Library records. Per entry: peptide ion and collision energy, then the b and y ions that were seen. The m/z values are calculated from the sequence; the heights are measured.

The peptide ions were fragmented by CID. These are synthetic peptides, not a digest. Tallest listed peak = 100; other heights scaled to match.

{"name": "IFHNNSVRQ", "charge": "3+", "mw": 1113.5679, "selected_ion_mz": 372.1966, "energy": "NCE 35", "productMz": [147.08,152.09,199.61,201.63,245.14,256.63,261.16,302.16,303.18,313.66,357.17,359.19,398.22,402.25,406.71,427.71,484.76,489.28,501.25,512.26,603.32,626.30,713.34,717.36,812.40], "relInt": [5,1,1,1,4,3,4,2,32,8,23,3,9,42,2,19,18,13,100,2,1,3,3,2,1], "ion": ["y1+","y2++","b3++","y3++","y4++","b4++","b2+","y5++","y2+","b5++","b6++","y6++","b3+","y3+","b7++","y7++","b8++","y4+","y8++","b4+","y5+","b5+","b6+","y6+","b7+"]}

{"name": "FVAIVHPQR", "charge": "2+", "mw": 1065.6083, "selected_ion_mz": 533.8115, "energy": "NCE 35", "productMz": [175.12,247.14,269.15,303.18,318.18,334.20,375.22,400.23,410.74,431.27,460.28,537.29,636.36,667.39,749.44,764.45,820.48,892.50,919.55], "relInt": [7,18,5,3,36,2,15,56,100,28,15,2,72,37,20,2,52,5,1], "ion": ["y1+","b2+","y4++","y2+","b3+","b6++","y6++","y3+","y7++","b4+","y8++","y4+","y5+","b6+","y6+","b7+","y7+","b8+","y8+"]}

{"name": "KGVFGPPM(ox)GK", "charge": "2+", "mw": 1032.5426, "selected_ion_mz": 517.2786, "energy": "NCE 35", "productMz": [147.11,186.12,204.13,245.14,273.14,285.19,293.67,342.20,351.17,375.19,415.72,432.26,444.23,448.22,453.23,489.28,545.28,586.33,602.30,683.39,749.37,830.42,848.43,887.44,905.45], "relInt": [1,8,8,1,1,16,1,3,3,3,6,49,3,5,1,32,41,7,78,4,70,20,16,12,100], "ion": ["y1+","b2+","y2+","b5++","y5++","b3+","b6++","b7++","y3+","y7++","b8++","b4+","b9++","y4+","y9++","b5+","y5+","b6+","y6+","b7+","y7+","b8+","y8+","b9+","y9+"]}

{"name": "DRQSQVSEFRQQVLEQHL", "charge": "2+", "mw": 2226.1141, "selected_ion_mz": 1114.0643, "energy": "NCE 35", "productMz": [397.22,400.19,487.23,526.26,539.25,575.82,615.28,617.30,639.35,649.35,681.33,714.35,738.41,745.36,757.39,794.89,801.38,806.93,851.44,866.47,914.47,930.43,978.50,979.99,994.53,1048.52,1056.55,1077.50,1150.63,1233.60,1297.70,1361.66,1426.74,1489.71,1513.78,1588.78,1612.84,1701.87,1740.90,1827.93,1830.91,1955.99,1958.97], "relInt": [1,1,1,2,1,1,2,1,3,1,1,4,3,2,1,3,2,1,4,2,3,23,4,6,2,69,100,4,3,3,32,1,2,1,4,1,2,1,1,3,1,2,1], "ion": ["y3+","b3+","b4+","y4+","b9++","y9++","b5+","b10++","y5+","y10++","b11++","b6+","y6+","b12++","y12++","b13++","b7+","y13++","b14++","y7+","y15++","b8+","y16++","b16++","y8+","b17++","y17++","b9+","y9+","b10+","y10+","b11+","y11+","b12+","y12+","b13+","y13+","b14+","y14+","y15+","b15+","y16+","b16+"]}